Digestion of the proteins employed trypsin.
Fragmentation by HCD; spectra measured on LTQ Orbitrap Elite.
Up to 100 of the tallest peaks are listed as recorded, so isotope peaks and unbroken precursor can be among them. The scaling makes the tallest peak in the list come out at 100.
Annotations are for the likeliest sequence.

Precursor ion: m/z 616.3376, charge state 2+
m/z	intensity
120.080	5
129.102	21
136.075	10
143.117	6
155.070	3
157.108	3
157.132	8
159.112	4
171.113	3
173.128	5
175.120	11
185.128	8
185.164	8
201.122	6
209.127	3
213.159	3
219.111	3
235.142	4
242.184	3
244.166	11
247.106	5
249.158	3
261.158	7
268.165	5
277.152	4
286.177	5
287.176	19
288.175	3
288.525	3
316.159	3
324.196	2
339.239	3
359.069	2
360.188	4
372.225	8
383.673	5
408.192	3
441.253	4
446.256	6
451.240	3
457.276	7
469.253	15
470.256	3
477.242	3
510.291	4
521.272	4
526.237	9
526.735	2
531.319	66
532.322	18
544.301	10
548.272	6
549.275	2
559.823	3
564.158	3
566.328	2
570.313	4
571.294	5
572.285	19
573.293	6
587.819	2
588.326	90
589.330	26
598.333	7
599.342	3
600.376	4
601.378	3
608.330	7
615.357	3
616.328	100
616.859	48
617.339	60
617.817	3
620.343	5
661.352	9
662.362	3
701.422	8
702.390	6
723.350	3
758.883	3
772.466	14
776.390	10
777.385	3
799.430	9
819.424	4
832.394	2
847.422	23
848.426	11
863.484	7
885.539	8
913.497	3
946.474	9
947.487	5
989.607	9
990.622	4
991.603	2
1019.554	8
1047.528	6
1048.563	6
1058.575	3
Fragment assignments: 616.328 precursor²⁺, 847.422 y8, 848.426 y8 13C, 175.120 y1, 776.390 y7, 946.474 y9, 661.352 y6, 185.128 b2, 157.132 a2, 1047.528 y10, 548.272 y5, 286.177 b3, 268.165 b3-H2O, 477.242 y4, 157.108 y1-H2O, 549.275 y5 13C
Peptide matches:
1. ALTVADIANTSR: 0.90
Mods: none
Elemental formula: C51H90N16O19
Monoisotopic mass: 1230.6568 Da
Mass error: +3.1 ppm
Share of listed intensity explained: 23%
Backbone bonds with an ion: 8 of 11